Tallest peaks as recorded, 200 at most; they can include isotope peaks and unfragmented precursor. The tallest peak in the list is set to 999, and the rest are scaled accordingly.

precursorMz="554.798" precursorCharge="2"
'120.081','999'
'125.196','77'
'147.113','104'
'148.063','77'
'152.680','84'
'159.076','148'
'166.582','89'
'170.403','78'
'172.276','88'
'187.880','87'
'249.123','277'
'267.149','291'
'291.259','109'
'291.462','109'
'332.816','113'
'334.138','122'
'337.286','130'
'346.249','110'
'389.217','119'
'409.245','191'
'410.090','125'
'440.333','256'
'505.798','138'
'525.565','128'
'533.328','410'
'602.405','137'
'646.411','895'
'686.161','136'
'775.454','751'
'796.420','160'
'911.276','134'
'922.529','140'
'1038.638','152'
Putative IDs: {"DAFELSSLVK": "firm, 99%"}
Elemental formula: C50H81N11O17
Bonds covered: 5 of 9
Measured neutral mass: 1107.581 Da
Residues whose order the peaks leave open: D1-A2, S6-V9
Peak identities: 147.113 [y1]; 533.328 [y5]; 646.411 [y6]; 775.454 [y7]; 922.529 [y8]; 334.138 [b3]; 159.076 [a2]; 120.081 [immonium F]

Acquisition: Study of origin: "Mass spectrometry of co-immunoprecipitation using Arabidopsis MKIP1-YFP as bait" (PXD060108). Organism of origin: Arabidopsis thaliana. Protein cleavage by trypsin. Instrument: Q Exactive. The software merged each recognised isotope cluster into one peak at charge 1.